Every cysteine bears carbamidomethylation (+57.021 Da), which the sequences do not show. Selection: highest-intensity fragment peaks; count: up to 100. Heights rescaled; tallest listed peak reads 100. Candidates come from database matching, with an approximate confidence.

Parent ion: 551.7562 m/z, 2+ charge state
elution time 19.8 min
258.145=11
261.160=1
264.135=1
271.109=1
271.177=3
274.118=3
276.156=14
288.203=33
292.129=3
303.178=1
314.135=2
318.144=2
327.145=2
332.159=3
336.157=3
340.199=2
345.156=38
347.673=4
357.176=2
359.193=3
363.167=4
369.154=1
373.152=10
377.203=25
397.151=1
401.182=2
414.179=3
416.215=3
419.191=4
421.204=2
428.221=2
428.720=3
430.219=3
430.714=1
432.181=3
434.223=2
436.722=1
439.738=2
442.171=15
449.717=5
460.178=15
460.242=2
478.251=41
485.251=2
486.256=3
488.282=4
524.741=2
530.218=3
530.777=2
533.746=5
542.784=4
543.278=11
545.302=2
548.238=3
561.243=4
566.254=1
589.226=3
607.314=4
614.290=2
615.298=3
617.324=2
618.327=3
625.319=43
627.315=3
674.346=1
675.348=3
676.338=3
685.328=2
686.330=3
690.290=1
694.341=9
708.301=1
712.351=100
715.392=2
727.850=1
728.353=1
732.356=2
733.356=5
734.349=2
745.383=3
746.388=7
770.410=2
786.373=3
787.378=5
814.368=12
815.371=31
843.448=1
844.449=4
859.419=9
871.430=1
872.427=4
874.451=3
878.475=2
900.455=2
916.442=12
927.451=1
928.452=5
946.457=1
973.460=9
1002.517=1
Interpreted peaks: 712.351 = y6; 625.319 = y5; 478.251 = y4; 377.203 = y3; 276.156 = y2; 916.442 = y8; 258.145 = y2-H2O; 373.152 = b4-H2O; 973.460 = y9; 694.341 = y6-H2O; 859.419 = y7; 449.717 = y8-H2O++; 347.673 = y6-H2O++; 607.314 = y5-H2O; 274.118 = int GFS-H2O; 336.157 = int SFT; 359.193 = y3-H2O; 292.129 = int GFS; 460.242 = y4-H2O; 318.144 = int SFT-H2O; 421.204 = y7-H2O++; 708.301 = b7-H2O
Peptide matches:
  EGGFSFTTEK 99%
Elemental formula: C49H71N11O18; Backbone bonds with an ion: 8 of 9; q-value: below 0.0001; Protein: Glutathione S-transferase (gst, Q1CZB6); Residues: 20-29

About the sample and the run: The sample was obtained from Myxococcus xanthus DK 1622. Sample conditions: strain: DK1622 background; material: cells. Peptides were produced with trypsin as the protease. Measured on Orbitrap Exploris 480 (HCD).